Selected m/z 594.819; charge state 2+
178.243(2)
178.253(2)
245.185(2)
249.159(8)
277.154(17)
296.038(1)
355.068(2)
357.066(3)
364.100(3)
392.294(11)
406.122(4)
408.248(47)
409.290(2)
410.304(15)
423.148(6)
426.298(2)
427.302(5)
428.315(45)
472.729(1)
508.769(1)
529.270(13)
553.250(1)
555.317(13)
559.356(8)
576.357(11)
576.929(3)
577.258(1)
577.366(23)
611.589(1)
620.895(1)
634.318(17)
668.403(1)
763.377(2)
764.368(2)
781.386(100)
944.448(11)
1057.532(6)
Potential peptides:
  TYQQLFYLL, probability 99%
Backbone bonds with an ion: 5 of 8
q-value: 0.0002
Source protein: Ras GTPase-activating-like protein IQGAP2 (IQGAP2, Q13576)
Location: 884-892
Precursor neutral mass: 1187.623 Da
Residues whose order the peaks leave open: T1-Q4
Explained peaks: 245.185 is y2 | 249.159 is internal-YL-CO | 277.154 is internal-YL | 408.248 is y3 | 555.317 is y4 | 634.318 is b5 | 668.403 is y5 | 763.377 is b6-H2O | 781.386 is b6 | 944.448 is b7 | 1057.532 is b8

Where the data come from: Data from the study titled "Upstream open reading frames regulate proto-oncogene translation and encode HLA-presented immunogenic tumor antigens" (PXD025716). Species: Homo sapiens. Experimental condition: material: CD34-enriched hematopoietic progenitor cells from mobilized blood; clinical group: benign (no hematological malignancy); extract: HLA class I peptides (W6/32 immunoaffinity); method: nano-LC-MS/MS, Orbitrap Fusion Lumos, CID, positive. Prep note: protease digestion skipped. The spectra were recorded with CID fragmentation.